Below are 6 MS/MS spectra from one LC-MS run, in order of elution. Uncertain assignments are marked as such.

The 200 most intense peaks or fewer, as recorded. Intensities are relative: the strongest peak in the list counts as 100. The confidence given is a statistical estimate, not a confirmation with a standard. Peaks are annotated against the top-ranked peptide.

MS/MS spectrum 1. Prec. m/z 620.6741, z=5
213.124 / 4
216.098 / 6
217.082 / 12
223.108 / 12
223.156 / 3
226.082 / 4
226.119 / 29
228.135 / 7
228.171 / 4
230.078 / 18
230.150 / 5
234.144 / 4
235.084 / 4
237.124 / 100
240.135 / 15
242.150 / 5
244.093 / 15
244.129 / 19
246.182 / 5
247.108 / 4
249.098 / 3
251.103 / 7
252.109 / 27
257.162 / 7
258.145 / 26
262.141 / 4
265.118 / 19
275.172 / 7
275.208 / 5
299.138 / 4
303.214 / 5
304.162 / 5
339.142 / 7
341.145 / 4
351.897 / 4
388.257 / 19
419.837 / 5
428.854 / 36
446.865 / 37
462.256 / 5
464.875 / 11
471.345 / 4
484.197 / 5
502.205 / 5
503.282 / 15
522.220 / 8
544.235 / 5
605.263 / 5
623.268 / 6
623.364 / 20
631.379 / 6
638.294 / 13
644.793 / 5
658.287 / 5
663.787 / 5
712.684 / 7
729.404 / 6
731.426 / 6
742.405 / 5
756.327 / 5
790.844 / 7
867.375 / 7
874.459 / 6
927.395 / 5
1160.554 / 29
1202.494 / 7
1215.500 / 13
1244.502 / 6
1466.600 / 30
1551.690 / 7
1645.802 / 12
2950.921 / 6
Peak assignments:
| m/z | ion |
|---|---|
| 237.12 | a2 |
| 1466.60 | b11 |
| 1160.55 | y10 |
| 258.15 | y2-NH3 |
| 265.12 | b2 |
| 388.26 | y3 |
| 503.28 | y4 |
| 1215.50 | b9 |
| 638.29 | y11++ |
| 522.22 | YDKD internal |
| 275.17 | y2 |
| 257.16 | y2-H2O |
| 623.27 | b5 |
| 631.38 | y5 |
| 874.46 | y7 |
| 742.41 | y6-H2O |
| 605.26 | b5-H2O |
| 247.11 | b2-H2O |
Ranked matches:
1. TYDKDYYEHHNINEN(+0.98)GNDNEKDIQK picked at isotope +2 - 85%

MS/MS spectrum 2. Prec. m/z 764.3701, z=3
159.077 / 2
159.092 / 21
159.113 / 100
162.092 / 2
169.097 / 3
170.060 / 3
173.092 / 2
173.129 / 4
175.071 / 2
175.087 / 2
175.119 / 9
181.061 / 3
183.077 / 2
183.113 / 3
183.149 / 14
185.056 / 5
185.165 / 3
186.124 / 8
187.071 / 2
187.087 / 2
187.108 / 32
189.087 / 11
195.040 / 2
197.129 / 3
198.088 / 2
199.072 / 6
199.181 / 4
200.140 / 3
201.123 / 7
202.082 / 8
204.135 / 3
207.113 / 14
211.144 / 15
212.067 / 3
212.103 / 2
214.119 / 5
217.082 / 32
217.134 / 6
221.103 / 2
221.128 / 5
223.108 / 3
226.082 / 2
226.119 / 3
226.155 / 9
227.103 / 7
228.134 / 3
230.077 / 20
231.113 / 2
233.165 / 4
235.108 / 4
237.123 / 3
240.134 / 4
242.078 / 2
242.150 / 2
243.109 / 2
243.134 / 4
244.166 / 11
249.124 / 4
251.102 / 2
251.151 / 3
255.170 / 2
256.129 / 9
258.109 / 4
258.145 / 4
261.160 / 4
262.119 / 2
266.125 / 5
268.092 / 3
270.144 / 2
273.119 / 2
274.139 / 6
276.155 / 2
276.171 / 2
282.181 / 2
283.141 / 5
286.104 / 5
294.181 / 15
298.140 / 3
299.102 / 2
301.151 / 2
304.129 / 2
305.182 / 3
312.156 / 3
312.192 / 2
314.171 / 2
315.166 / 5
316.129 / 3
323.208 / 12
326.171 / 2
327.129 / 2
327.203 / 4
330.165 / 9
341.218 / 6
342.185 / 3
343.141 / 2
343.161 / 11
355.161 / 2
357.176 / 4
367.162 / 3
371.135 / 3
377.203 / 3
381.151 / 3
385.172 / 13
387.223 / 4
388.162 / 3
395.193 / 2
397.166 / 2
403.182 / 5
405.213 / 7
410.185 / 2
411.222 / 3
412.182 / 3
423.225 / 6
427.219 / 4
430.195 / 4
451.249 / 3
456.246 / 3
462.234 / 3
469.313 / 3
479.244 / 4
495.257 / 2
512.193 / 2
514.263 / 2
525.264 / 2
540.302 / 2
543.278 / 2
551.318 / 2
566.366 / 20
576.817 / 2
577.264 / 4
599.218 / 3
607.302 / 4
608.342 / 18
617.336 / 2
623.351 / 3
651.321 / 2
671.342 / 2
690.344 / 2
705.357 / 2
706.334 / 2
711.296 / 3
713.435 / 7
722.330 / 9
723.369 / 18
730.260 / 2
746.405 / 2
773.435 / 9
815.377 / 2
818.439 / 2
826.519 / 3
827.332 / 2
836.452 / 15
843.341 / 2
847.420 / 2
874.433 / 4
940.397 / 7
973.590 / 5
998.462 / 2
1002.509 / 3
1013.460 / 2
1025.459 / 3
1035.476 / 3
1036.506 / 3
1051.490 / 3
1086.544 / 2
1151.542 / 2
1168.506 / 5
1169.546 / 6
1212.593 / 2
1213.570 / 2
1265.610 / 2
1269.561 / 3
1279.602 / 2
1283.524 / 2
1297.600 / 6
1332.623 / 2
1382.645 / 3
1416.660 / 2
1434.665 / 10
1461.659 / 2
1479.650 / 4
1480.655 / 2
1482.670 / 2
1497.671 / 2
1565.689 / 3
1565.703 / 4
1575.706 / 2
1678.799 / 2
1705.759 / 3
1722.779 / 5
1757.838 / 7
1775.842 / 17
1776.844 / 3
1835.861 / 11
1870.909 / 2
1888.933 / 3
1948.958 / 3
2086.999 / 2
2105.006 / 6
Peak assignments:
| m/z | ion |
|---|---|
| 230.08 | b2 |
| 1835.86 | y16 |
| 343.16 | b3 |
| 773.44 | y7 |
| 722.33 | y13-H2O++ |
| 175.12 | y1 |
| 202.08 | a2 |
| 1722.78 | y15 |
| 315.17 | a3 |
| 387.22 | y7++ |
| 1002.51 | y9 |
| 1705.76 | y15-NH3 |
| 212.07 | b2-H2O |
| 1948.96 | y17 |
| 456.25 | b4 |
| 1575.71 | b14 |
| 1213.57 | y11-H2O |
| 1461.66 | y13 |
| 1332.62 | y12 |
| 551.32 | b5-H2O |
Ranked matches:
1. DNLILFNETNDNN(+0.98)GASNIRR - 75%
2. DNLILFNETNDN(+0.98)NGASNIRR - 5%
Too few site-determining ions to place the modification firmly.

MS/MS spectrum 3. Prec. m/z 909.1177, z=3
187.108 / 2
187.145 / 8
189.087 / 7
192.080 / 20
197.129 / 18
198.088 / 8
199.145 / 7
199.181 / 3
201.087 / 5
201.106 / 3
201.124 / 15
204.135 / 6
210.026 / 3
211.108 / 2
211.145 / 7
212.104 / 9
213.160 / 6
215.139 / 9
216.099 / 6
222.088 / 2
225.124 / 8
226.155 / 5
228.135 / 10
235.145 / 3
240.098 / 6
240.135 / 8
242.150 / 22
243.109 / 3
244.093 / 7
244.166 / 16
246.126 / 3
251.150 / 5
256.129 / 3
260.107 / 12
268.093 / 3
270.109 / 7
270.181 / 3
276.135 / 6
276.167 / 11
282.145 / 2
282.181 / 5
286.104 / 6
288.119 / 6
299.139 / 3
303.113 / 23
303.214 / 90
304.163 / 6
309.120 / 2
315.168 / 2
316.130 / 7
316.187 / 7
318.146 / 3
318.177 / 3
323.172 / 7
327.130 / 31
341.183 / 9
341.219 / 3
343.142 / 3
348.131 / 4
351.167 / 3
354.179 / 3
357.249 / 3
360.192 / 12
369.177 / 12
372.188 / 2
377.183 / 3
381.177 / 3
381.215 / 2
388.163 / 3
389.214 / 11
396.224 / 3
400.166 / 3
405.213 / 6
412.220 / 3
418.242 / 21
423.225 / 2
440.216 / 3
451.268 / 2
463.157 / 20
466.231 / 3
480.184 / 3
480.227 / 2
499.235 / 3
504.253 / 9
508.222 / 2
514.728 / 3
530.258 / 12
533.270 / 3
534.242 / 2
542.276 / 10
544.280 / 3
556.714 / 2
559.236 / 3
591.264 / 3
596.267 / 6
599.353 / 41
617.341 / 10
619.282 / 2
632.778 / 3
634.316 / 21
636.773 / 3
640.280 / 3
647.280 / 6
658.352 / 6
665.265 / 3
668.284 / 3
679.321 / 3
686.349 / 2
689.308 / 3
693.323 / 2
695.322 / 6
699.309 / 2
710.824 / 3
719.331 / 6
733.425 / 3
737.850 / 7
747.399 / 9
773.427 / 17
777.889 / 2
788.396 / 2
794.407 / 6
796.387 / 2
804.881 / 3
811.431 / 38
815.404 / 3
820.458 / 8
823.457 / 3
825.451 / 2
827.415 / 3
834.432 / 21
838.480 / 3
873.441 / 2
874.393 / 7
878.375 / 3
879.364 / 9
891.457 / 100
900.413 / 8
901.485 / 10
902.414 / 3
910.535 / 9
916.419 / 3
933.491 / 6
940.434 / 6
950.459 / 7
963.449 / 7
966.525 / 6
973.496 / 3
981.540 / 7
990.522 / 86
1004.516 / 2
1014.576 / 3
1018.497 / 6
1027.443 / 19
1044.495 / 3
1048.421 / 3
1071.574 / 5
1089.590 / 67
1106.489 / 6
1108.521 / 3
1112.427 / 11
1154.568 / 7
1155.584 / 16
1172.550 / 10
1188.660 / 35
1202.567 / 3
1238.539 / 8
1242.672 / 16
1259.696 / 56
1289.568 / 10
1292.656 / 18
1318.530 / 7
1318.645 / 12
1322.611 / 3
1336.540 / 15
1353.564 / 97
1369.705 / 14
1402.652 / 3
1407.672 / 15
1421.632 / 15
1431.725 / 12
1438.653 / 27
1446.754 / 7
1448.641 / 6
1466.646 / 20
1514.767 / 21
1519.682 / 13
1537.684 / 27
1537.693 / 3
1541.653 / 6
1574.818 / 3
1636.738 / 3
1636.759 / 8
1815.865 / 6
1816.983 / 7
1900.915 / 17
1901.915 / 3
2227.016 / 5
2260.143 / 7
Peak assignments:
| m/z | ion |
|---|---|
| 891.46 | y8 |
| 1353.56 | b11 |
| 303.21 | y2 |
| 990.52 | y9 |
| 1089.59 | y10 |
| 1259.70 | y12 |
| 1188.66 | y11 |
| 327.13 | PND internal |
| 1537.68 | b13 |
| 1438.65 | a12 |
| 242.15 | b2 |
| 834.43 | y7 |
| 634.32 | y5 |
| 418.24 | y3 |
| 1466.65 | b12 |
| 1027.44 | b8 |
| 197.13 | IT-H2O internal |
| 1242.67 | y12-NH3 |
| 201.12 | SI internal |
| 1336.54 | b11-NH3 |
| 1519.68 | b13-H2O |
| 542.28 | b4 |
| 1289.57 | b11-CH4SO |
| 215.14 | IT internal |
| 747.40 | y6 |
| 212.10 | PN internal |
| 187.15 | IT-CO internal |
| 1636.76 | b14 |
| 1238.54 | b10 |
| 225.12 | b2-NH3 |
| 963.45 | b8-CH4SO |
| 199.15 | VV internal |
| 874.39 | b7 |
| 1448.64 | b12-H2O |
| 405.21 | b3 |
| 1106.49 | b9-H2O |
| 1071.57 | y10-H2O |
| 480.18 | H(+15.99)PND internal |
| 689.31 | b5 |
| 668.28 | b11-H2O++ |
| 440.22 | PNDI internal |
| 270.18 | AVV internal |
| 973.50 | y9-NH3 |
| 533.27 | y4 |
| 1402.65 | b12-CH4SO |
| 873.44 | y8-H2O |
Ranked matches:
1. LQYHM(+15.99)ANH(+15.99)PNDIAVVVGSITDDKR - 85%

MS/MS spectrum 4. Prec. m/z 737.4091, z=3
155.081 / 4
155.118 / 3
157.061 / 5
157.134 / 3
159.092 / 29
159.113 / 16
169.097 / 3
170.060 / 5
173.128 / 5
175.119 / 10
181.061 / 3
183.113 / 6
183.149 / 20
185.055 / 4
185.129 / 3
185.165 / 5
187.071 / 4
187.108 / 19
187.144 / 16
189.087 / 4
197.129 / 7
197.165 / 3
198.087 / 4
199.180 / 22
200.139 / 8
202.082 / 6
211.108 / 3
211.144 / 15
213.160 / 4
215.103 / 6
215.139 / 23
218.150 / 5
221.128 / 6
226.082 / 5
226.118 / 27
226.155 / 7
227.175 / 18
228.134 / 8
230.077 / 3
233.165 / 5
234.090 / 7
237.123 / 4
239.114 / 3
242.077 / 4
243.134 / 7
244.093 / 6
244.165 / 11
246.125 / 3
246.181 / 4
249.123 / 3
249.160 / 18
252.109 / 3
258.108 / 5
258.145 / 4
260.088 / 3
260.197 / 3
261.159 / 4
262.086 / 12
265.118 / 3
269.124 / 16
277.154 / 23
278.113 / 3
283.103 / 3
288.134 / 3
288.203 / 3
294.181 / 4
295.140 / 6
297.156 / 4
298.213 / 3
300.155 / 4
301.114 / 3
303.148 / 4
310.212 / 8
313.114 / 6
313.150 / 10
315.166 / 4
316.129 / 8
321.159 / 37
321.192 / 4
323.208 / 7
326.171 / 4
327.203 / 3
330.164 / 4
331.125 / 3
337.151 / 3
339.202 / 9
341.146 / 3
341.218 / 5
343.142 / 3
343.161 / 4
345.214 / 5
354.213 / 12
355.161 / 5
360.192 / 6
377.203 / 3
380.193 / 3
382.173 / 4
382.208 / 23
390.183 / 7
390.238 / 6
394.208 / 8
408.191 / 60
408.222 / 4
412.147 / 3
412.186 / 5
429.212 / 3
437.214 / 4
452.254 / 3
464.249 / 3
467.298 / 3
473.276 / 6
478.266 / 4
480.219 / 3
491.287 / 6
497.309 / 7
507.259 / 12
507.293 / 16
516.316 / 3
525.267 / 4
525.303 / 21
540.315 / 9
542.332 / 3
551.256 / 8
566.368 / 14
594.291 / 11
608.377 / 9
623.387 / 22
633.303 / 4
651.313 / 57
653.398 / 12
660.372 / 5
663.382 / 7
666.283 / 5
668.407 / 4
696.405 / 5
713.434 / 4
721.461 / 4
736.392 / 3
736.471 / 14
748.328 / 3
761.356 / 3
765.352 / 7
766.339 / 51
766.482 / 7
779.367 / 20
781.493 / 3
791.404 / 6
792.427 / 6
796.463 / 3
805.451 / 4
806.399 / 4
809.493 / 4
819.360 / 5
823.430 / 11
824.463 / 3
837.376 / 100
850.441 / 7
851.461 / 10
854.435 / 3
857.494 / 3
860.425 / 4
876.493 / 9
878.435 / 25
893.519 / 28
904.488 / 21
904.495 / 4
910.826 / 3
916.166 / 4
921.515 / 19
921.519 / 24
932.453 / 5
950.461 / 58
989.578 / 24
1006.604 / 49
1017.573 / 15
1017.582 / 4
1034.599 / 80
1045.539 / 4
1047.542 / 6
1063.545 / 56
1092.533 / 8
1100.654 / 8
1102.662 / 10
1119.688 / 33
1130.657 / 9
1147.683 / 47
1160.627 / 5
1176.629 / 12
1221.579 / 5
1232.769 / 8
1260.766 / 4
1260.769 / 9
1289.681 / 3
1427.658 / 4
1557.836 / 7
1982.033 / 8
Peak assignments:
| m/z | ion |
|---|---|
| 837.38 | y8 |
| 1034.60 | b10 |
| 408.19 | y3 |
| 950.46 | y9 |
| 651.31 | y6 |
| 1063.55 | y10 |
| 766.34 | y7 |
| 1006.60 | a10 |
| 1147.68 | b11 |
| 321.16 | y2 |
| 1119.69 | a11 |
| 893.52 | a9 |
| 226.12 | PQ internal |
| 382.21 | PGNI internal |
| 199.18 | II-CO internal |
| 525.30 | b5 |
| 904.49 | b9-NH3 |
| 183.15 | a2 |
| 921.52 | b9 |
| 187.11 | SV internal |
| 227.18 | II internal |
| 507.29 | b5-H2O |
| 159.11 | SV-CO internal |
| 269.12 | PGN internal |
| 211.14 | b2 |
| 1017.57 | b10-NH3 |
| 262.09 | SC(+71.04) internal |
| 1176.63 | y11 |
| 507.26 | y4 |
| 653.40 | b6 |
| 594.29 | y5 |
| 313.15 | PQS internal |
| 608.38 | PGNIIL internal |
| 540.32 | PQSVK internal |
| 1260.77 | b12 |
| 1130.66 | b11-NH3 |
| 339.20 | b3 |
| 1232.77 | a12 |
| 200.14 | NI-CO internal |
| 228.13 | NI internal |
| 234.09 | SC(+71.04)-CO internal |
| 1557.84 | y15 |
| 390.18 | y3-H2O |
| 497.31 | a5 |
| 226.16 | KP internal |
| 244.09 | ADG internal |
| 295.14 | PQS-H2O internal |
| 819.36 | y8-H2O |
| 341.22 | NII internal |
| 932.45 | y9-H2O |
| 408.22 | b4-H2O |
| 315.17 | QSV internal |
| 242.08 | DGS-H2O internal |
| 1045.54 | y10-H2O |
| 300.16 | IAD internal |
| 633.30 | y6-H2O |
| 155.08 | PG internal |
| 187.07 | AD internal |
| 303.15 | y2-H2O |
| 321.19 | b3-H2O |
| 297.16 | QSV-H2O internal |
| 748.33 | y7-H2O |
| 157.13 | IA-CO internal |
| 169.10 | SV-H2O internal |
| 185.13 | IA internal |
| 452.25 | b9-H2O++ |
| 327.20 | b6++ |
| 260.09 | DGS internal |
| 298.21 | LIA internal |
| 331.13 | ADGS internal |
Ranked matches:
1. LPQSVKPGNIILIADGSVSC(+71.04)K - 75%

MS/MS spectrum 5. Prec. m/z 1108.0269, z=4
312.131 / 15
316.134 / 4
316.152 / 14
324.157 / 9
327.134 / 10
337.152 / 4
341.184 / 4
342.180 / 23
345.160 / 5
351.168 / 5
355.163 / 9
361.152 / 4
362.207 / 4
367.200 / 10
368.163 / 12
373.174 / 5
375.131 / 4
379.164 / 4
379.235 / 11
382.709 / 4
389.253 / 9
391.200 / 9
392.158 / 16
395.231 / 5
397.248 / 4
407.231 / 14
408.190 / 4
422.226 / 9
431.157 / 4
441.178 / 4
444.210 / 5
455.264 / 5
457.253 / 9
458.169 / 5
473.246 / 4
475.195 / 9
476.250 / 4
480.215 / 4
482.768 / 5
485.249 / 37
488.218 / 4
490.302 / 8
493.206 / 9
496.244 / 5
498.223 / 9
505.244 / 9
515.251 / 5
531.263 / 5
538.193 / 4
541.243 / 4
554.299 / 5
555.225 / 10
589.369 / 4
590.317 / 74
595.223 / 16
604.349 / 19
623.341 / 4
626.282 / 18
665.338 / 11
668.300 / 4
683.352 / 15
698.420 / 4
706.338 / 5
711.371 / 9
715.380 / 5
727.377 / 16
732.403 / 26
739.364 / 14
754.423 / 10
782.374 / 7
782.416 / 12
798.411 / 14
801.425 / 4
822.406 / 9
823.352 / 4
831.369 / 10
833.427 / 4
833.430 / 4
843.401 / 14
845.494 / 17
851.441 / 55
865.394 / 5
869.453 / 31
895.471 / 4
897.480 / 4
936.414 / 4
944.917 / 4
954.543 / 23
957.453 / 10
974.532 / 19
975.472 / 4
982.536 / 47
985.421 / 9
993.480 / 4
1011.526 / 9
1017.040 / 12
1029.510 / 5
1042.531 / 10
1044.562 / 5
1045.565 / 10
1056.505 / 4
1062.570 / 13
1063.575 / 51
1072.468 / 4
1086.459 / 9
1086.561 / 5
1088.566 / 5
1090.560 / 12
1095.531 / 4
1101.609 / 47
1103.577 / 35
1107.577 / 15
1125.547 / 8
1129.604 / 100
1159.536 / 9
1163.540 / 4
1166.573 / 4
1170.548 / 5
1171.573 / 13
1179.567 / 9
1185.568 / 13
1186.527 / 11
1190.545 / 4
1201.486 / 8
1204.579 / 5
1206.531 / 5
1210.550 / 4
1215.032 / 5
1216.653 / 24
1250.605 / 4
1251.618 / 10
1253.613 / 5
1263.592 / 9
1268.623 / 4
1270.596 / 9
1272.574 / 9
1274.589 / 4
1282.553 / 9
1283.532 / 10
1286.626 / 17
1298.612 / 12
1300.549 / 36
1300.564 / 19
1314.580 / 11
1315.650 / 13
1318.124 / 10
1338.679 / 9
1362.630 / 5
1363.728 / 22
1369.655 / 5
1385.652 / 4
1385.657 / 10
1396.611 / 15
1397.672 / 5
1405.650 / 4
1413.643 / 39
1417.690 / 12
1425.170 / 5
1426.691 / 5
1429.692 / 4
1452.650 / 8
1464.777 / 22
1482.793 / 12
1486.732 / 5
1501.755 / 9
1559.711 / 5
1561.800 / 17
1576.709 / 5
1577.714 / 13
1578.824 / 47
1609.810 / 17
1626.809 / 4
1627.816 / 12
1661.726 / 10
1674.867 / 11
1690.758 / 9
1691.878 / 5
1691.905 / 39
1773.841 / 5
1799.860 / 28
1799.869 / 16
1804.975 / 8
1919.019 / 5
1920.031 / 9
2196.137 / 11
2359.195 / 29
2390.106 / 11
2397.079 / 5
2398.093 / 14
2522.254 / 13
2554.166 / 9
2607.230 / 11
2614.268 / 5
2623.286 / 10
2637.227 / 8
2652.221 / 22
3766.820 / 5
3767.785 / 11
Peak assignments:
| m/z | ion |
|---|---|
| 1578.82 | y13 |
| 1691.91 | y14 |
| 1413.64 | b12 |
| 1300.55 | b11 |
| 1103.58 | y9 |
| 2359.20 | y19 |
| 732.40 | y6 |
| 1216.65 | y10 |
| 342.18 | NNI internal |
| 1363.73 | y11 |
| 1464.78 | y12 |
| 974.53 | y8 |
| 604.35 | y5 |
| 845.49 | y7 |
| 1561.80 | y13-NH3 |
| 392.16 | YNN internal |
| 1396.61 | b12-NH3 |
| 316.15 | b3 |
| 843.40 | b7 |
| 1577.71 | b13 isotope |
| 2522.25 | y20 |
| 1171.57 | y19-NH3++ |
| 1417.69 | y23-NH3++ |
| 1017.04 | y17++ |
| 2196.14 | y18 |
| 1186.53 | b10 |
| 1674.87 | y14-NH3 |
| 1283.53 | b11-NH3 |
| 555.23 | YYNN internal |
| 957.45 | b8 |
| 2623.29 | y21 |
| 1920.03 | y16 isotope |
| 1282.55 | b11-H2O |
| 1272.57 | a11 |
| 1690.76 | b14 |
| 391.20 | YNI internal |
| 505.24 | NNIY internal |
| 389.25 | y3 |
| 493.21 | YNNT internal |
| 1804.98 | y15 |
| 490.30 | y4 |
| 458.17 | NDNN internal |
| 715.38 | y6-NH3 |
| 1919.02 | y16 |
| 455.26 | NNII internal |
| 1086.56 | y9-NH3 |
| 706.34 | b6 |
| 1576.71 | b13 |
| 1425.17 | b23++ |
| 1072.47 | b9 |
| 361.15 | TYN-H2O internal |
| 362.21 | TFL internal |
| 476.25 | INTF internal |
| 441.18 | YYN internal |
| 1385.65 | a12 |
| 944.92 | b16-NH3++ |
| 379.16 | TYN internal |
Ranked matches:
1. VDTYNIHNDNNIYNNTYYYNNIINTFLEEIQNTNKK picked at isotope +2 - 90%
2. VDTYNIHNDNNIYNN(+0.98)TYYYNNIINTFLEEIQNTNKK picked at isotope +1 - 5%
Either deamidation, or the instrument picked a heavier isotope.

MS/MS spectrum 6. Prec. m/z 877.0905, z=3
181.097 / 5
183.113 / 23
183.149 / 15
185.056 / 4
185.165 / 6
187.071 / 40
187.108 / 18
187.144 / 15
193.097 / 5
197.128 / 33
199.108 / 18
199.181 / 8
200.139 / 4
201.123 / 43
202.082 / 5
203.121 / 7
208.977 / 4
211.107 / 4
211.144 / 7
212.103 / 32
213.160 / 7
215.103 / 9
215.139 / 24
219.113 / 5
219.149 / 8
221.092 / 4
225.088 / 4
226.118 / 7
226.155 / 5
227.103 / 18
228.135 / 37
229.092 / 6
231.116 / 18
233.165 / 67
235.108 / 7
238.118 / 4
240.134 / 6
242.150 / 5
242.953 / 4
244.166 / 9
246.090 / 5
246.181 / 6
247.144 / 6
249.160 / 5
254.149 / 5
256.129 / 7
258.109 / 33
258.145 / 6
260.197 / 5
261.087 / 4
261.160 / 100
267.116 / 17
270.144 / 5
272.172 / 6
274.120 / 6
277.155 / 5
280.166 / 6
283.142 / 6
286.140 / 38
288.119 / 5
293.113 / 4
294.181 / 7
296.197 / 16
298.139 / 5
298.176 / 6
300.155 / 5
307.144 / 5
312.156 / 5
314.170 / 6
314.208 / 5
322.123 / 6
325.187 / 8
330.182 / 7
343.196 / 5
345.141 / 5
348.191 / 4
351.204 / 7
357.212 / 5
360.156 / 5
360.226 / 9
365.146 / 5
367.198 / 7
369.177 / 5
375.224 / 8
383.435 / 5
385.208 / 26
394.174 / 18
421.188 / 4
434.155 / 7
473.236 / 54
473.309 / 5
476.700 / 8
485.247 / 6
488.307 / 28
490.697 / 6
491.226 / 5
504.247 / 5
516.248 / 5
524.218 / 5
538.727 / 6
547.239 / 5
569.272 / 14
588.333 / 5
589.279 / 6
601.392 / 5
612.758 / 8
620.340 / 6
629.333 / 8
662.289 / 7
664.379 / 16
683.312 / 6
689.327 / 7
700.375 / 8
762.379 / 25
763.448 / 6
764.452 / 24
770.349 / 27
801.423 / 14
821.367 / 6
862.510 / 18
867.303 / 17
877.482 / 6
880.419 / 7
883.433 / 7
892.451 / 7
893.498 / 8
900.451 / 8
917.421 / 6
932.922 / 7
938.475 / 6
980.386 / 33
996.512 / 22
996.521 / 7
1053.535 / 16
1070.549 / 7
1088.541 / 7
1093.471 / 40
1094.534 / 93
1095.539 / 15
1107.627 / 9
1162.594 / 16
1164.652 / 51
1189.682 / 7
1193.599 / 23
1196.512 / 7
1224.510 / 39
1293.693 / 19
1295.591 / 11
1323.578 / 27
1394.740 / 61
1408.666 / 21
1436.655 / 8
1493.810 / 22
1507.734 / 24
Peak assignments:
| m/z | ion |
|---|---|
| 1094.53 | y9 |
| 1093.47 | b9 |
| 1224.51 | b10 |
| 980.39 | b8 |
| 1323.58 | b11 |
| 770.35 | y6 |
| 1193.60 | y10 |
| 1408.67 | a12 |
| 867.30 | b7 |
| 1095.54 | y9 isotope |
| 569.27 | y4 |
| 1295.59 | a11 |
| 1436.66 | b12 |
| 883.43 | y7 |
| 1196.51 | a10 |
| 229.09 | b2 |
| 683.31 | y5 |
| 246.18 | y2 |
Ranked matches:
1. NNDC(+57.02)LNNLIMVIVPNLSNYC(+57.02)VK with a sodium ion in place of a proton (+21.982 Da) (unlocalised) - 90%

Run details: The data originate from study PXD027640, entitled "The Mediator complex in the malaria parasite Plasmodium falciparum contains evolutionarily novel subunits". Derived from Plasmodium falciparum 3D7. Sample details: strain: 3D7; genotype: PfMed31 HA-tagged; treatment: bait: PfMed31-HA. The enzyme used for digestion was trypsin. Mass spectrometer used: Q Exactive.